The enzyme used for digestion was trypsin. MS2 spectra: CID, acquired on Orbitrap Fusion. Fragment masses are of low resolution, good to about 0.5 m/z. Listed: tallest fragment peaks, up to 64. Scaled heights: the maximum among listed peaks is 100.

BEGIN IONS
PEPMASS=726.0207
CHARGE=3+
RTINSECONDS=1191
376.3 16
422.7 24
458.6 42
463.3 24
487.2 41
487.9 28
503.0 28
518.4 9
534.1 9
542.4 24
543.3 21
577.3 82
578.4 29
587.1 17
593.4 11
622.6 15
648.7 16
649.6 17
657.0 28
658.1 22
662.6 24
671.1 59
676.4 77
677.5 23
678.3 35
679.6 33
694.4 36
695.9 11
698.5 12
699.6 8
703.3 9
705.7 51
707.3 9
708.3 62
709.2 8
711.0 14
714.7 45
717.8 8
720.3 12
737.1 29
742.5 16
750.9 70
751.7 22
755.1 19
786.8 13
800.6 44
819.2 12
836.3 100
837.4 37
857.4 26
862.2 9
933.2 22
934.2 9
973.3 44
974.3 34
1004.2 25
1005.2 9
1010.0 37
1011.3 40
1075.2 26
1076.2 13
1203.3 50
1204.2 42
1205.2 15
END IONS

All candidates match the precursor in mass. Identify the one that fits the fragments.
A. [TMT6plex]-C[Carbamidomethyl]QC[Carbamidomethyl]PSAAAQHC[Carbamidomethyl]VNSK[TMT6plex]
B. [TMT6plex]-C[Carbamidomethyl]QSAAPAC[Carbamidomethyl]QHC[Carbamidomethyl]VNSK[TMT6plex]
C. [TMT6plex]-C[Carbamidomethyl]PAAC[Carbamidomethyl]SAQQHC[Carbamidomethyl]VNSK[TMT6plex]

Answer: A
Totals of matched b and y ions: 21 for A, 15 for B and 14 for C.

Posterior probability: 0.99
Fragment assignments:
y1: 376.3
y2: 463.3
y6^2: 487.2
b7^2: 503.0
y3: 577.3
y3 13C: 578.4
y8^2: 587.1
b9-18^2: 593.4
y9^2: 622.6
b10^2: 671.1
y4: 676.4
y4 13C: 677.5
b3: 678.3
parent-18^3: 720.3
b11^2: 750.9
b12^2: 800.6
y5: 836.3
y5 13C: 837.4
b13^2: 857.4
b5: 862.2
b6: 933.2
b6 13C: 934.2
y6: 973.3
y6 13C: 974.3
b7: 1004.2
b7 13C: 1005.2